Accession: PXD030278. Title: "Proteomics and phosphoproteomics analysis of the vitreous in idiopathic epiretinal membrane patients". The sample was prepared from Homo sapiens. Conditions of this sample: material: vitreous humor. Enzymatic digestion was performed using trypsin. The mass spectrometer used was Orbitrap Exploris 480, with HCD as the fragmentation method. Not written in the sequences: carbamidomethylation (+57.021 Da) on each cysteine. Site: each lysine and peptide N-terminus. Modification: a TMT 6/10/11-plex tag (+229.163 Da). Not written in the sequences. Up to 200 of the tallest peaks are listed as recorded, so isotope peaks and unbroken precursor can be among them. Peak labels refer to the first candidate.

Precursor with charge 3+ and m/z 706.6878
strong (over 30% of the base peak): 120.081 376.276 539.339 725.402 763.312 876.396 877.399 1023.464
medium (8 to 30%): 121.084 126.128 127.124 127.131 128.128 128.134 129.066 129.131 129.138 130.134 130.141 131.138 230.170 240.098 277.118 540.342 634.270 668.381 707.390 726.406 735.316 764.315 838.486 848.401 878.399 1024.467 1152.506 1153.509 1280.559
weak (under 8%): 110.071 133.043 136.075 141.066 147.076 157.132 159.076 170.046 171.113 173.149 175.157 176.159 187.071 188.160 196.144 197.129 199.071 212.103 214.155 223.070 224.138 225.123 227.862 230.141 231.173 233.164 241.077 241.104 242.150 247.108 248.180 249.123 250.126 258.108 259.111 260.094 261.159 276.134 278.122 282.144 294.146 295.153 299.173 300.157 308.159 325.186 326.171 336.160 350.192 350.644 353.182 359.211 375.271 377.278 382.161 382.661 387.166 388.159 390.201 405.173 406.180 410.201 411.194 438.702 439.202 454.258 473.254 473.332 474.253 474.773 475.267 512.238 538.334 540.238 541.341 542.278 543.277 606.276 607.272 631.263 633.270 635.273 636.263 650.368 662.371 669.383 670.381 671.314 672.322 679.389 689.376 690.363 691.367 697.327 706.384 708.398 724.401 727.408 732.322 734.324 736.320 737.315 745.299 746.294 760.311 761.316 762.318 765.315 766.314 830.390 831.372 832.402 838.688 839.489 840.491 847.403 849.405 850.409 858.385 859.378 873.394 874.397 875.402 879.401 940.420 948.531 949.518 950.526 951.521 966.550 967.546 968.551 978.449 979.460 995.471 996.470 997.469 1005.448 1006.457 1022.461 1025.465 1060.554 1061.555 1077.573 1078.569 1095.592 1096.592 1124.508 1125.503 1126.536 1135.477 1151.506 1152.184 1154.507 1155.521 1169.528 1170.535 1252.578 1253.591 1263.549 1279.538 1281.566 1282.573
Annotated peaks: y1 at 376.28, y2 at 539.34, y3 at 668.38, y4 at 725.40, y5 at 838.49, y6 at 966.55, y7 at 1095.59, b1 at 359.21, b3 at 634.27, b4 at 763.31, b5 at 876.40, b6 at 1023.46, b7 at 1152.51, b8 at 1280.56, y3-H2O at 650.37, y4-H2O at 707.39, y6-H2O at 948.53, y6-NH3 at 949.52, y6-H2O++ at 474.77, y6-NH3++ at 475.27, y7-H2O at 1077.57, b4-H2O at 745.30, b5-H2O at 858.39, b6-H2O at 1005.45, b7-NH3 at 1135.48, b8-NH3 at 1263.55, a3 at 606.28, a4 at 735.32, a5 at 848.40, a6 at 995.47, a7 at 1124.51, a8 at 1252.58, int. GE-CO at 159.08, int. LG at 171.11, int. GE at 187.07, int. QL-CO at 214.16, int. LF-CO at 233.16, int. EQ-H2O at 240.10, int. QL at 242.15, int. FE-CO at 249.12, int. EQ at 258.11, int. LF at 261.16, int. FE at 277.12, int. LGE-H2O at 282.14, int. QLG at 299.17, int. LGE at 300.16, int. FEQ-H2O at 387.17, int. ELF at 390.20, int. FEQ at 405.17, F immonium at 120.08, C(cam) immonium at 133.04, Y immonium at 136.08, tag ion at 230.17, reporter at 126.13, reporter at 127.12, reporter at 127.13, reporter at 128.13, reporter at 128.13, reporter at 129.13, reporter at 129.14, reporter at 130.13, reporter at 130.14, reporter at 131.14, F immonium M+1 at 121.08, tag ion M+1 at 231.17, int. EQ-H2O M+1 at 241.10, int. FE-CO M+1 at 250.13, int. EQ M+1 at 259.11, int. FE M+1 at 278.12, y1 M+1 at 377.28, int. FEQ M+1 at 406.18, y2 M+1 at 540.34, y2 M+2 at 541.34, b3 M+1 at 635.27, y3 M+1 at 669.38, y3 M+2 at 670.38, y4-H2O M+1 at 708.40, y4 M+1 at 726.41, y4 M+2 at 727.41, a4 M+1 at 736.32, b4 M+1 at 764.32, b4 M+2 at 765.32, b4 M+3 at 766.31, y5 M+1 at 839.49, y5 M+2 at 840.49, a5 M+1 at 849.41, a5 M+2 at 850.41, b5 M+1 at 877.40, b5 M+2 at 878.40, b5 M+3 at 879.40, y6-NH3 M+1 at 950.53, y6-NH3 M+2 at 951.52, y6 M+1 at 967.55, y6 M+2 at 968.55, a6 M+1 at 996.47, a6 M+2 at 997.47, b6-H2O M+1 at 1006.46, b6 M+1 at 1024.47, b6 M+2 at 1025.47, y7-H2O M+1 at 1078.57, y7 M+1 at 1096.59, a7 M+1 at 1125.50, b7 M+1 at 1153.51, b7 M+2 at 1154.51, a8 M+1 at 1253.59, b8 M+1 at 1281.57, b8 M+2 at 1282.57
Suggested sequence: Q(+0.98)N(+0.98)CELFEQLGEYK [very strong, 99%]
Modifications: deamidation on Q1 and deamidation on N2; Chemical formula: C88[13C]8H146N18[15N]2O31S; Matched intensity: 89%; Backbone bonds with an ion: 11 of 12; Species: Homo sapiens; Measured neutral mass: 2117.042 Da; Stretches of unproven order: N2-C3